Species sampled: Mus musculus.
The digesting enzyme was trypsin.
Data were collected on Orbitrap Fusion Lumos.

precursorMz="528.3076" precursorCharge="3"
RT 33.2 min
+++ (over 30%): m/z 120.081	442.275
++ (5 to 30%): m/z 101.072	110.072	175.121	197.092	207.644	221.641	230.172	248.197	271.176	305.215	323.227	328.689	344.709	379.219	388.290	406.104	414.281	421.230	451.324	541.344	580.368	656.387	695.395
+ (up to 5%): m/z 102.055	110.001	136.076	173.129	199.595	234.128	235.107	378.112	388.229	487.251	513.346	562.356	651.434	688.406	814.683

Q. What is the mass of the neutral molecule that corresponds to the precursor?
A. A neutral mass of 1581.901 Da follows from (m/z − 1.00728) × 3.

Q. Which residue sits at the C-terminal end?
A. K (lysine).

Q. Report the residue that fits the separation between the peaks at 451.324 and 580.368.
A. The spacing of 129.044 matches glutamate (E), whose residue mass is 129.043.

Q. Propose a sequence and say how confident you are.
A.
#1 (+304.21)-HVFSLDEK(+304.21) [near certain]

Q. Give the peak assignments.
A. 102.06 is imm(E) | 110.07 is imm(H) | 120.08 is imm(F) | 221.64 is b1^2+ | 235.11 is int. FS | 271.18 is b2^2+ | 305.22 is intact tag | 344.71 is b3^2+ | 379.22 is b4-H2O^2+ | 388.23 is b4^2+ | 414.28 is a1 | 442.28 is b1 | 451.32 is y1 | 513.35 is a2 | 541.34 is b2 | 562.36 is y2-H2O | 580.37 is y2 | 688.41 is b3 | 695.40 is y3